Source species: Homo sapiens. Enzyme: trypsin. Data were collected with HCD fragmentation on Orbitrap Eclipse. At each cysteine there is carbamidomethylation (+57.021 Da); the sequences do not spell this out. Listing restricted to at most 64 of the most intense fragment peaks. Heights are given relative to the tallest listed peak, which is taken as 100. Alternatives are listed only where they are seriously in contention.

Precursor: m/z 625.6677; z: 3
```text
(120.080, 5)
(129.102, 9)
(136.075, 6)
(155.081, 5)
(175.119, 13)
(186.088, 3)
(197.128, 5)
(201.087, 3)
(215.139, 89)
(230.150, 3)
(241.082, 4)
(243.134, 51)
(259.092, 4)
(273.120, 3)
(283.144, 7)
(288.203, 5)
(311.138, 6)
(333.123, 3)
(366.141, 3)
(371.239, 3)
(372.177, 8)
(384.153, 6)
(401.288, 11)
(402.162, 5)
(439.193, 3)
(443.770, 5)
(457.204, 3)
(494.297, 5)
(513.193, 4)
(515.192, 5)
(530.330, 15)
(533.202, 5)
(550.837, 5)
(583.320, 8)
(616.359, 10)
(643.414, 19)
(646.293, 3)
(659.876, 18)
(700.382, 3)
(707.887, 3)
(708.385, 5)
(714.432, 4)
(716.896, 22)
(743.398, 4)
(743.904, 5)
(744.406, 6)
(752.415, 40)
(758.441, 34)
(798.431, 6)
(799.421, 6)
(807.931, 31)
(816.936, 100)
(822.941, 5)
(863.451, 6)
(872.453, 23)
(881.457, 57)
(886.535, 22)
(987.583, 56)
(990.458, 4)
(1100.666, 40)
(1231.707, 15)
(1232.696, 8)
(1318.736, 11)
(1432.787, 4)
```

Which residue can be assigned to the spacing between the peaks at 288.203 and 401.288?
The spacing of 113.085 matches leucine or isoleucine (L/I), whose residue mass is 113.084.

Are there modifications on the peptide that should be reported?
Nope.

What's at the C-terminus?
Arginine, symbol R.

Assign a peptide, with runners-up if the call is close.
LEEANSMLTKDIEILR (firm)

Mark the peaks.
y1 175.12
internal AN 186.09
internal EA 201.09
a2 215.14
internal TK 230.15
internal EE-H2O 241.08
b2 243.13
internal EE 259.09
internal ANS 273.12
y2 288.20
internal NSM 333.12
b3 372.18
y3 401.29
internal EANS 402.16
y7^2 443.77
y8^2 494.30
y4 530.33
y9^2 550.84
y10^2 616.36
y5 643.41
y11^2 659.88
y12-H2O^2 707.89
y12-NH3^2 708.39
y12^2 716.90
y13-NH3^2 743.90
y13-NH3^2 13C 744.41
y13^2 752.42
y6 758.44
y14-H2O^2 807.93
y14^2 816.94
y15-H2O^2 872.45
y15^2 881.46
y7 886.54
y8 987.58
y9 1100.67
y10 1231.71
y11 1318.74
y12 1432.79

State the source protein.
Rho-associated protein kinase 1 (ROCK1, Q13464), residues 941 to 956.